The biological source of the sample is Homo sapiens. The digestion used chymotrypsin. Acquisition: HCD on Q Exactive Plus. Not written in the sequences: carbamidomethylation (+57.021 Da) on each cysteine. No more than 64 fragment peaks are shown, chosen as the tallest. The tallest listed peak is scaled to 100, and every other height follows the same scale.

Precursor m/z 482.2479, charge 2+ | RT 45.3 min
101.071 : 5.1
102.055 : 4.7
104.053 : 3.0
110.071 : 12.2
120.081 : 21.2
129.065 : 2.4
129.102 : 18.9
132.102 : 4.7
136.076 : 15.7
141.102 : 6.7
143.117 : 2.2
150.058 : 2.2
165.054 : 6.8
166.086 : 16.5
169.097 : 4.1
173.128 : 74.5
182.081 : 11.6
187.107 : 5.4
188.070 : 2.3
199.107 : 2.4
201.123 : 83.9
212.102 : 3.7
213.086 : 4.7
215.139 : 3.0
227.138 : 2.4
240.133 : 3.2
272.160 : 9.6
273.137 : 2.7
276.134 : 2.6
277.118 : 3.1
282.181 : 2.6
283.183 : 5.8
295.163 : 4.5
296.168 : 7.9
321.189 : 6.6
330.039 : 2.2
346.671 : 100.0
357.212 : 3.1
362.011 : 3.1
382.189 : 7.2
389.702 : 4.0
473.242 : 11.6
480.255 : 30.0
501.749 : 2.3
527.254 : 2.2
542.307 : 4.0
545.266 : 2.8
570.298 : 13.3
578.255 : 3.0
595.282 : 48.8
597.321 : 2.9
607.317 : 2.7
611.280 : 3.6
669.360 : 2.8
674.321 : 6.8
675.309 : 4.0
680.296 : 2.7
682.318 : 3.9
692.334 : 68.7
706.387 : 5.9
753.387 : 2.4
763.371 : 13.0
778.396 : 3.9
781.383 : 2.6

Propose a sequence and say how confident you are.
1. SLAPDGRTF: 99%

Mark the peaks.
- 166.086: y1
- 480.255: y4
- 595.282: y5
- 692.334: y6
- 346.671: y6++
- 763.371: y7
- 382.189: y7++
- 201.123: b2
- 272.160: b3
- 578.255: y5-NH3
- 674.321: y6-H2O
- 675.309: y6-NH3
- 781.383: b8-NH3
- 173.128: a2
- 473.242: prec-H2O++
- 141.102: internal AP-CO
- 169.097: internal AP
- 213.086: internal PD
- 282.181: internal LAP
- 527.254: internal PDGRT
- 120.081: imm. F

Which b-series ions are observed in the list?
b2 and b3.

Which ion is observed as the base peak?
m/z: 346.671 | Ion: y6++ | Description: the last 6 residues (PDGRTF), charge 2+

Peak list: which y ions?
y1, y4, y5, y6 and y7.

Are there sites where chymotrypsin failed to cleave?
The number of missed sites is 1: after L2.